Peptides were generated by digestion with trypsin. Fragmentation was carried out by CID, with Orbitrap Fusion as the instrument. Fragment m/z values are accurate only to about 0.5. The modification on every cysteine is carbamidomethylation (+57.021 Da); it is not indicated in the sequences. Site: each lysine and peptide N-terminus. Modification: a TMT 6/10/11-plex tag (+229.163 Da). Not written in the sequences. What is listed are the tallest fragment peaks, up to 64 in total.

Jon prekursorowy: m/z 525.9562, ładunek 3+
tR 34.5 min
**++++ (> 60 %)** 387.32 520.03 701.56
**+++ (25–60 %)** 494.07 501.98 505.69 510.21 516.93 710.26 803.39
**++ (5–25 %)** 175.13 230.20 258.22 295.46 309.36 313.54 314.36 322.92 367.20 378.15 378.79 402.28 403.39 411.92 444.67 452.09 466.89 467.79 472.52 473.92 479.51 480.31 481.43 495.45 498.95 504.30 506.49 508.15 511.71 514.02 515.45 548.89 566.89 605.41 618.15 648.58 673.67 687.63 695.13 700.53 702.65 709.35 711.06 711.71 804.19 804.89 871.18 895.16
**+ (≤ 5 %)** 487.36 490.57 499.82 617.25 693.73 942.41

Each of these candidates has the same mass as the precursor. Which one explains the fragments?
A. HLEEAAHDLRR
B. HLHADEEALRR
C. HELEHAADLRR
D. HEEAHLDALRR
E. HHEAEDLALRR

Option B.

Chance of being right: 99%
Fragment ions:
y1: 175.13
y4 2+: 258.22
b3 2+: 309.36
y5 2+: 322.92
b1: 367.20
y6 2+: 387.32
b5 2+: 402.28
y7 2+: 444.67
b6 2+: 466.89
b2 or y8 2+: 480.31
y4: 515.45
precursor-H2O 3+: 520.03
y9 2+: 548.89
b8 2+: 566.89
y10 2+: 605.41
b3: 617.25
b10 2+: 701.56
b5: 803.39
b5 iso1: 804.19